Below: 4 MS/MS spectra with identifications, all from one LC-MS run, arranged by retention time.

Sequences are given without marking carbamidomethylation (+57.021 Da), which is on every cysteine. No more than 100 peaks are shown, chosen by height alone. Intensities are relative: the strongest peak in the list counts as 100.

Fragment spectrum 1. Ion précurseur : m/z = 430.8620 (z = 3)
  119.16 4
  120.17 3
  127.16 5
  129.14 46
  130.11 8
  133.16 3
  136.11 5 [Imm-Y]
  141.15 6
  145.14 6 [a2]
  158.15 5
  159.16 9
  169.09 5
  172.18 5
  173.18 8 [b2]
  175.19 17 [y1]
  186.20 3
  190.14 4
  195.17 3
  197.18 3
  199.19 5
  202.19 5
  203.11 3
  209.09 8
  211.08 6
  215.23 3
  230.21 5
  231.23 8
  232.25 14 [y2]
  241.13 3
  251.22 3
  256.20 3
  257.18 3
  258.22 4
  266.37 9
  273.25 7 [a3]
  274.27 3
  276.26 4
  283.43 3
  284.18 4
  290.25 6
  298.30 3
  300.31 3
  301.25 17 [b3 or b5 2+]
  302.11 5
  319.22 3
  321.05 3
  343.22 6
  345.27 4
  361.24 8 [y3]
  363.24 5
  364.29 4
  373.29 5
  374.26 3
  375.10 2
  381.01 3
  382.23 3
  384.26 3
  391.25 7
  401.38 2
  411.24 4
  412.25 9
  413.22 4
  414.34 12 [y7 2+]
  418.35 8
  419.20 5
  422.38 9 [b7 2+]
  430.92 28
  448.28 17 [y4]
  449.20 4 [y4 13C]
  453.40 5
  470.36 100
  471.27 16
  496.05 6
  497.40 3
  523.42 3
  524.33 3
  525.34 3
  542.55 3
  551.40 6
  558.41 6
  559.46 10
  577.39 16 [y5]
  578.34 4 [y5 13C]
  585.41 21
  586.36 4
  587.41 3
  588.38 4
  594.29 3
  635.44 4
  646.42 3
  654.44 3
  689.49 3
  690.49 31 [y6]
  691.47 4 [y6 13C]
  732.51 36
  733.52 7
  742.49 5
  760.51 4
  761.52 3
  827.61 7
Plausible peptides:
1) DGQYHLESEGR, 99%
Mass error: +0.4 ppm

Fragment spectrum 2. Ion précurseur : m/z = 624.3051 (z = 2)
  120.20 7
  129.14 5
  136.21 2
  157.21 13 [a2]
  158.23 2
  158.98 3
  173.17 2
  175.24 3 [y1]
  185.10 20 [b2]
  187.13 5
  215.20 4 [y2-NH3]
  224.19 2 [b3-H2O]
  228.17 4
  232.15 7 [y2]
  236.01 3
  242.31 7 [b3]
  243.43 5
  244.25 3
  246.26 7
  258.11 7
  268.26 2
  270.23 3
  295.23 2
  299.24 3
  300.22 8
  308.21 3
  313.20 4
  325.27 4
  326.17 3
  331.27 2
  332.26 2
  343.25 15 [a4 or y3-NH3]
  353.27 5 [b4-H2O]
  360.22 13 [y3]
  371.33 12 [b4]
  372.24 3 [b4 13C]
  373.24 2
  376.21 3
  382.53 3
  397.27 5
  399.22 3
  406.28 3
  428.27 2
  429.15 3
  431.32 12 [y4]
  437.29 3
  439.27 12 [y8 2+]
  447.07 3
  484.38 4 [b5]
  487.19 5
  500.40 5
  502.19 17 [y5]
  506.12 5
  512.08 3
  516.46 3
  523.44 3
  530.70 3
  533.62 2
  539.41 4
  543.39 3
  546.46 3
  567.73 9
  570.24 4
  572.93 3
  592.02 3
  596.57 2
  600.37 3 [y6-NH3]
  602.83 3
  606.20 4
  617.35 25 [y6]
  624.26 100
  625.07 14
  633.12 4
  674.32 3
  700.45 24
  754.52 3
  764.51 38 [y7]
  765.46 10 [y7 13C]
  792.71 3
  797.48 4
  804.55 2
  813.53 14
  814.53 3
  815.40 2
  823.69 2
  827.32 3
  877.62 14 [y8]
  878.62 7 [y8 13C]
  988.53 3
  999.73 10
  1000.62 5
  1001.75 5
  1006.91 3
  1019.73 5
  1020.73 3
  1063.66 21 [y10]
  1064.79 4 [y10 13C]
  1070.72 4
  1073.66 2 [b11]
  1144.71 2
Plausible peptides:
1) LAGEIM(+15.99)DAAQGR, 99%
Mass error: -1.6 ppm

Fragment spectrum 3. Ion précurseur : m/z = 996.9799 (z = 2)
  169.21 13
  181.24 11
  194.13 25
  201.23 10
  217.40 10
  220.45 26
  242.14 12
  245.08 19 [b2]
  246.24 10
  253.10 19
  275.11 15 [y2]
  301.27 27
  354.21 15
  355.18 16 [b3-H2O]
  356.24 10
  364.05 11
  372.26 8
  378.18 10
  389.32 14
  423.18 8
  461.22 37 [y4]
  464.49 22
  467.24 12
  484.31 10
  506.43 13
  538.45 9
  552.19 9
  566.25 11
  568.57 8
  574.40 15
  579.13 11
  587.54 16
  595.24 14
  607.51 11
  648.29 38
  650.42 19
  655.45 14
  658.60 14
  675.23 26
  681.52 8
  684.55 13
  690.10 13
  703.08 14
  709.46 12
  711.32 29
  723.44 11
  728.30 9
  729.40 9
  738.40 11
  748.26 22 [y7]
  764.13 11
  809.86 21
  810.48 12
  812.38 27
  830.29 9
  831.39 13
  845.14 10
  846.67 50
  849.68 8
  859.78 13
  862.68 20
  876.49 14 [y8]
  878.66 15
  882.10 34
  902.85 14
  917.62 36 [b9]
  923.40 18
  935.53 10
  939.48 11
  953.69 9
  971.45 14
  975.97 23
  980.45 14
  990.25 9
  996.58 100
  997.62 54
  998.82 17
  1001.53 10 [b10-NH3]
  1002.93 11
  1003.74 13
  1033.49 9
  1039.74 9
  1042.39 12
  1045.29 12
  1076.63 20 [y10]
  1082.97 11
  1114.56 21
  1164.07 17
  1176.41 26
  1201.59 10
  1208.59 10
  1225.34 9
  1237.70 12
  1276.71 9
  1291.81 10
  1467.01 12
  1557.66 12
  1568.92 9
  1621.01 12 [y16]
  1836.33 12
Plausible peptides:
1) IMQATADSVTVQTADGEQK, 90%
Mass error: -0.9 ppm

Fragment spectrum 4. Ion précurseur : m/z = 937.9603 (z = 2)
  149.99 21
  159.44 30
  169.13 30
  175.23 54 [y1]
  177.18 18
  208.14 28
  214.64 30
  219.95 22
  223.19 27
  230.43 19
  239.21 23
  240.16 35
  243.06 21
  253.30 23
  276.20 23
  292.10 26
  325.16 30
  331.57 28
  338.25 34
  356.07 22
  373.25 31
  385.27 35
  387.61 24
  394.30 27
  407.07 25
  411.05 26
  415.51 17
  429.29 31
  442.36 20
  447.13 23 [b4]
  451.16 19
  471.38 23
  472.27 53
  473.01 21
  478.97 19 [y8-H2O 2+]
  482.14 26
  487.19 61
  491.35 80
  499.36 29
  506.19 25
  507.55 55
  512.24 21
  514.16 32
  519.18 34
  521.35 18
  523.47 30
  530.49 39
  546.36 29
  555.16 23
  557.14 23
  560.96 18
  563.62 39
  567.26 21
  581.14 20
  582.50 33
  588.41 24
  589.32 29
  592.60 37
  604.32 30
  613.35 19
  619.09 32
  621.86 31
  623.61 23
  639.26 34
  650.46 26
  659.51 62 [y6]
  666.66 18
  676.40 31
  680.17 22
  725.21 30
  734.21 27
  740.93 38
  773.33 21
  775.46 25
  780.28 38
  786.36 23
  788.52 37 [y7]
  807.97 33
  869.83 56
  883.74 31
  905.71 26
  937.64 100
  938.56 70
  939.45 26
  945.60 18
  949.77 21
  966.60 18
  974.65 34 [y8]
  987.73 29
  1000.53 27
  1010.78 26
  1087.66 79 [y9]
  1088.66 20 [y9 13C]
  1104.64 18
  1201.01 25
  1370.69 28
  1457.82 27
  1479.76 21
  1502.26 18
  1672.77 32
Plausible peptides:
1) DDESDLILWESNAIVR, 90%
Mass error: +0.1 ppm

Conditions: Enzyme: trypsin. MS2 fragmentation method: HCD. Fragment tolerance: 0.5 m/z.